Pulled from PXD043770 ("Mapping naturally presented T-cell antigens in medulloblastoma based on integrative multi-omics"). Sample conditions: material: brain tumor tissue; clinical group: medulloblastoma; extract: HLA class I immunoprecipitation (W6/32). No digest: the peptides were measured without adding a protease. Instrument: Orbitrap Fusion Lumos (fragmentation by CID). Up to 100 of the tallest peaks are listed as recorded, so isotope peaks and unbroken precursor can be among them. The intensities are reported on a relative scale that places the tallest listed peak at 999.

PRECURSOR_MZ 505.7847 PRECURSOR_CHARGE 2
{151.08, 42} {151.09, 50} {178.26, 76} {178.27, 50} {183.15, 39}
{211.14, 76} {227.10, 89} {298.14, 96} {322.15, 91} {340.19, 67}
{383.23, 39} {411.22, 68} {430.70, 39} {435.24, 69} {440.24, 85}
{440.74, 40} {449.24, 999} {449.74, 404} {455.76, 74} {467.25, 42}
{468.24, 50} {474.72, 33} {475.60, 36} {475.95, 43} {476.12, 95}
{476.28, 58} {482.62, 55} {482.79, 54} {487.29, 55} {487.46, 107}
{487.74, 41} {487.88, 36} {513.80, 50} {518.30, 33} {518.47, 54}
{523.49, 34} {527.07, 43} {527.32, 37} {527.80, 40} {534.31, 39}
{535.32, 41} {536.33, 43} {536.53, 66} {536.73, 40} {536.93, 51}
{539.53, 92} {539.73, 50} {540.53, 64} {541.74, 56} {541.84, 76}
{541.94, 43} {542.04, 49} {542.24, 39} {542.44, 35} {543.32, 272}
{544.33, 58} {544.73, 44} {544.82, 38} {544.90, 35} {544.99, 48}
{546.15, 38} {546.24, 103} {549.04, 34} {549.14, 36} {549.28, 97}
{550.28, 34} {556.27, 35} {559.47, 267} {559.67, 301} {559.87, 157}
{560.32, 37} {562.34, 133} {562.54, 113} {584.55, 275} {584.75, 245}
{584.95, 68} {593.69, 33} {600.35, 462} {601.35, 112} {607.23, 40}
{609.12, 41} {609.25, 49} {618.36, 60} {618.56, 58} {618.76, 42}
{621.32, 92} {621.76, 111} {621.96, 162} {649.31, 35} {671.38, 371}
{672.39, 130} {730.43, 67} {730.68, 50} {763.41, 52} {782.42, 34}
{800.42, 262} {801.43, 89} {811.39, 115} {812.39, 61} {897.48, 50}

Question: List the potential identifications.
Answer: LPEAGPGRTL
ID confidence: 0.99
Lower-ranked matches: none close

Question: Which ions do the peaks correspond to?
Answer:
183.15  a2+
211.14  b2+
298.14  int. PEA
340.19  b3+
383.23  a4+
411.22  b4+
440.24  b9++
440.74  b9++ 13C
449.24  y9++
449.74  y9++ 13C
468.24  b5+
543.32  y5+
544.33  y5+ 13C
600.35  y6+
601.35  y6+ 13C
671.38  y7+
672.39  y7+ 13C
782.42  y8-H2O+
800.42  y8+
801.43  y8+ 13C
897.48  y9+